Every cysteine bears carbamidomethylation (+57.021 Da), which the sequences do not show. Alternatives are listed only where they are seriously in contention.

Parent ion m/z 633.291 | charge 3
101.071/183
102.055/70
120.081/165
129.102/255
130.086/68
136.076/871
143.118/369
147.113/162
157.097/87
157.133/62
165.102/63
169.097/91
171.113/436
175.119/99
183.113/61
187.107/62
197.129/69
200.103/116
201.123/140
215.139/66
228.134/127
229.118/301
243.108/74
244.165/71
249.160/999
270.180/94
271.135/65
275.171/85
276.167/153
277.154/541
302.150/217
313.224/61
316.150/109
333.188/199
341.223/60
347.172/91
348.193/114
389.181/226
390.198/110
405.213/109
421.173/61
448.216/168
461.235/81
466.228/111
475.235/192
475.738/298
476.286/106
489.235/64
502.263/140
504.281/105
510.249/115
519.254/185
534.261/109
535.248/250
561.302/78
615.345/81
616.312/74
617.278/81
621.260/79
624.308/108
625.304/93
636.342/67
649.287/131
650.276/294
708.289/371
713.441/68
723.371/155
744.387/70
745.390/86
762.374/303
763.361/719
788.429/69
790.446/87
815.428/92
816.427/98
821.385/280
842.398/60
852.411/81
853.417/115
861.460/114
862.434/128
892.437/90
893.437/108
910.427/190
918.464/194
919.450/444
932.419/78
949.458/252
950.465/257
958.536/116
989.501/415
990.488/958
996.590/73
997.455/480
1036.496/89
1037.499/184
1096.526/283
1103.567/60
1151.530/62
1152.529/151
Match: ENGLEYTAAQISCAN[+0.9840]GAK (prob. 90%)
Elemental formula: C78H124N22O31S
Monoisotopic mass: 1896.8524 Da
Intensity explained: 16%
Cleavages seen: 7 of 17
Order not fixed by the main ion series: E1-Q10, G16-A17
Marked peaks: 147.113 -> y1 | 275.171 -> y3 | 390.198 -> y4 | 461.235 -> y5 | 621.260 -> y6 | 708.289 -> y7 | 821.385 -> y8 | 129.102 -> y1-H2O | 130.086 -> y1-NH3 | 201.123 -> y2-NH3 | 932.419 -> y9-NH3 | 102.055 -> a1 | 101.071 -> imm(Q) | 136.076 -> imm(Y)

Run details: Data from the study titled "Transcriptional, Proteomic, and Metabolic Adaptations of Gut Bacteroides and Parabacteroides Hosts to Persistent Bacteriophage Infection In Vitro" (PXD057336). Cleaved with trypsin. MS/MS on Orbitrap Exploris 480, fragmentation by HCD.